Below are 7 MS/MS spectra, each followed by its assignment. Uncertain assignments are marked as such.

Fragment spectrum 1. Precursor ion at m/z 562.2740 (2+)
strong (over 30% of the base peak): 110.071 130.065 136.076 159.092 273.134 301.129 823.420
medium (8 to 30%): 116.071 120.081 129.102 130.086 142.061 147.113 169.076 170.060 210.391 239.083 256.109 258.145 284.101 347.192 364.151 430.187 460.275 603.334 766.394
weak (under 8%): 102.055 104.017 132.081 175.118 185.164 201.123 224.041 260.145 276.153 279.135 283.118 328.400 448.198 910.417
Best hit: NWGYE[Methyl]LAEK (0.90)
Identified fragments: 102.055 is immonium E, 129.102 is y1-H2O+, 130.086 is y1-NH3+, 136.076 is immonium Y, 147.113 is y1+, 159.092 is immonium W, 258.145 is y2-H2O+, 273.134 is a2+, 276.153 is y2+, 283.118 is b2-H2O+, 284.101 is b2-NH3+, 301.129 is b2+, 347.192 is y3+, 364.151 is GYE[Methyl] internal, 460.275 is y4+, 603.334 is y5+, 766.394 is y6+, 823.420 is y7+

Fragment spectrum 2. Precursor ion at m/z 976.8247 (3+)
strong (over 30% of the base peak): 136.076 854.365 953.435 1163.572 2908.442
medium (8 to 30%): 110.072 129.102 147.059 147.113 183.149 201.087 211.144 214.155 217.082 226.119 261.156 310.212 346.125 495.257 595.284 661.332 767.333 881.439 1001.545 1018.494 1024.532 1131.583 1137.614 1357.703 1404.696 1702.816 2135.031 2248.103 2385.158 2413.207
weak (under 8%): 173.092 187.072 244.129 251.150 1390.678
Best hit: QIGELHLAGVC[+71.0371]TDIC[+71.0371]VLHTAVDAYNK picked at isotope +3 (0.90)
Identified fragments: 110.072 is immonium H, 129.102 is y1-H2O+, 136.076 is immonium Y, 147.113 is y1+, 214.155 is a2+, 244.129 is y2-NH3+, 261.156 is y2+, 495.257 is y4+, 661.332 is b6-NH3+, 881.439 is y8+, 1001.545 is b10-NH3+, 1018.494 is y9+, 1131.583 is y10+, 1390.678 is b13-H2O+, 1404.696 is y12+, 2135.031 is y19+, 2248.103 is y20+, 2385.158 is y21+, 2413.207 is b22-H2O+

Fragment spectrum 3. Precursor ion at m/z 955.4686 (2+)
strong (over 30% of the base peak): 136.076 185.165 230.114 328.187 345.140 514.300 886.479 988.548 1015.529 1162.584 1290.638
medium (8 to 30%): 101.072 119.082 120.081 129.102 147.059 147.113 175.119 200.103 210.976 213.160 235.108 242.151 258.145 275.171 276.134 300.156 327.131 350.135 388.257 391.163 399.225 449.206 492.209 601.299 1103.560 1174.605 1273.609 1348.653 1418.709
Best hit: VIDAYC[+71.0371]ADPE[+14.0157]NFVIQK (0.35)
Identified fragments: 101.072 is immonium Q, 120.081 is immonium F, 129.102 is y1-H2O+, 136.076 is immonium Y, 147.113 is y1+, 185.165 is a2+, 213.160 is b2+, 258.145 is y2-NH3+, 275.171 is y2+, 300.156 is IDA internal, 328.187 is b3+, 350.135 is DAY internal, 388.257 is y3+, 399.225 is b4+, 601.299 is PE[+14.0157]NFV internal, 988.548 is y8+, 1174.605 is y10+, 1348.653 is y11+

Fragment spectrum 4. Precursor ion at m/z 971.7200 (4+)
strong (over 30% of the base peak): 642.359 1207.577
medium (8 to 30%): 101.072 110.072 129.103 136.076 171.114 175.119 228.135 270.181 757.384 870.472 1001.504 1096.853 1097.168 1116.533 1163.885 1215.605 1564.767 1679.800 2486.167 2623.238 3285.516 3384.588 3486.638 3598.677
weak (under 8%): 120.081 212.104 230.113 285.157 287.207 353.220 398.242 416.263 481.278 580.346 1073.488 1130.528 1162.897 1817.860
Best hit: LGVQTVAVDSYEHAPAMQVAHN[Deamidated]SYVVDMLDPEQIR (0.85)
Identified fragments: 101.072 is immonium Q, 110.072 is immonium H, 136.076 is immonium Y, 171.114 is b2+, 175.119 is y1+, 212.104 is QT-H2O internal, 228.135 is VQ internal, 230.113 is QT internal, 270.181 is b3+, 285.157 is GVQ internal, 398.242 is b4+, 416.263 is y3+, 481.278 is b5-H2O+, 580.346 is b6-H2O+, 642.359 is y5+, 757.384 is y6+, 870.472 is y7+, 1001.504 is y8+, 1116.533 is y9+, 1162.897 is y31+++, 1207.577 is y21++, 1215.605 is y10+, 1564.767 is y13+, 1679.800 is y14+, 3486.638 is y31+

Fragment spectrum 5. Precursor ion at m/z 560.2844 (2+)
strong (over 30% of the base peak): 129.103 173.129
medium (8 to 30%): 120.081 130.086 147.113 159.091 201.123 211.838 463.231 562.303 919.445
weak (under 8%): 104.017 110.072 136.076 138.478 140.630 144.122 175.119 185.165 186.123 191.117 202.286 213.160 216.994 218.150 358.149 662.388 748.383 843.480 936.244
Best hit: SLGNWVC[+71.0371]AAK (0.90)
Identified fragments: 129.103 is y1-H2O+, 130.086 is y1-NH3+, 147.113 is y1+, 159.091 is immonium W, 173.129 is a2+, 201.123 is b2+, 218.150 is y2+, 358.149 is GNW internal, 463.231 is y4+, 562.303 is y5+, 748.383 is y6+, 919.445 is y8+

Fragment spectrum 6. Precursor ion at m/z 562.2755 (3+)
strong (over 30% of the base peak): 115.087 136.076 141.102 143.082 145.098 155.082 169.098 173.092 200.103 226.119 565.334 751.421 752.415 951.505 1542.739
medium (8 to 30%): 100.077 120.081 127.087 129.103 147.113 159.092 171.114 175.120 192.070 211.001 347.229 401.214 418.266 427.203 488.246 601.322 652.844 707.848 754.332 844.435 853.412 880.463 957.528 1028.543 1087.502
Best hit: AAGATDIYAVELSPER and a sodium ion in place of a proton (+21.982 Da), position not fixed by the fragments (0.40)
Identified fragments: 115.087 is a2+, 136.076 is immonium Y, 143.082 is b2+, 175.120 is y1+, 200.103 is b3+, 401.214 is y3+, 488.246 is y4+, 601.322 is y5+, 707.848 is y12++, 1542.739 is y14+

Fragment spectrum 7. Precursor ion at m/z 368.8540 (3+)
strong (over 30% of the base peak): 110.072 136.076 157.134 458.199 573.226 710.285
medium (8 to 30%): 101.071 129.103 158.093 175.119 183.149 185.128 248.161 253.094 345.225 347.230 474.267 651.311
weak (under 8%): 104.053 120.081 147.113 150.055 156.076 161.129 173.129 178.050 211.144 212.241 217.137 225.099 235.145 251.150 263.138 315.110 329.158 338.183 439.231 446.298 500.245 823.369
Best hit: AIPLHDEN[Ammonia-loss]GR (0.70)
Identified fragments: 110.072 is immonium H, 157.134 is a2+, 158.093 is y1-NH3+, 175.119 is y1+, 183.149 is IP-CO internal, 185.128 is b2+, 211.144 is IP internal, 225.099 is HD-CO internal, 251.150 is LH internal, 253.094 is HD internal, 329.158 is y3+, 458.199 is y4+, 573.226 is y5+, 710.285 is y6+, 823.369 is y7+

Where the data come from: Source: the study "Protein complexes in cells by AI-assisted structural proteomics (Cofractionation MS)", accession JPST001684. Organism: Bacillus subtilis subsp. subtilis str. 168. The enzyme used for digestion was trypsin. MS instrument: Q Exactive.